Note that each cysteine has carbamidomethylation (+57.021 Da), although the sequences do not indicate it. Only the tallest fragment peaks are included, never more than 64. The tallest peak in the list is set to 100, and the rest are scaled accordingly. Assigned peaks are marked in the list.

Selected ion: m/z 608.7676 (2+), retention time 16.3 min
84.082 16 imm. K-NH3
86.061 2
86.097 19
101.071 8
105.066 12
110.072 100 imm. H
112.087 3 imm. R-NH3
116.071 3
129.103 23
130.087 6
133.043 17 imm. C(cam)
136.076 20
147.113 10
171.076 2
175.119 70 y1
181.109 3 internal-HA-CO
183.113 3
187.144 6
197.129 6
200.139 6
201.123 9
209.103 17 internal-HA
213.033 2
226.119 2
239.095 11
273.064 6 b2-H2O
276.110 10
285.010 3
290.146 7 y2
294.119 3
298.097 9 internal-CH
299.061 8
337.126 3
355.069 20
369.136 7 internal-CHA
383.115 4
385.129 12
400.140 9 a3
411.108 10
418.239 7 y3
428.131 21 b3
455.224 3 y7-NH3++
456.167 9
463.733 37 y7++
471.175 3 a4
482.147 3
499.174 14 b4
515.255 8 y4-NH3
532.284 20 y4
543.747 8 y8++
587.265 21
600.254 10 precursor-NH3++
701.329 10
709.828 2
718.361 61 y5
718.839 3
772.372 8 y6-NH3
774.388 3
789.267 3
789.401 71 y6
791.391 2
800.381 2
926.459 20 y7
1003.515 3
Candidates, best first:
#1 [Carbamyl]-SCHAWNKDR | 0.99
PTMs: carbamylation on the N-terminus
Elemental formula: C49H73N19O16S
Mass error: +0.3 ppm
Source protein: Actin-related protein 2/3 complex subunit 1B (ARPC1B, O15143)
Position in protein: 12-20
Species: Homo sapiens
Measured neutral mass: 1215.521 Da
Residues whose order the peaks leave open: none

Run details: This one is from Homo sapiens. Sample details: material: lung tissue; clinical group: lung squamous cell carcinoma tumor; method: label-free LC-MS/MS, Q Exactive, basic reversed-phase fractionation; fraction: bRPLC fraction 01. These are HCD spectra.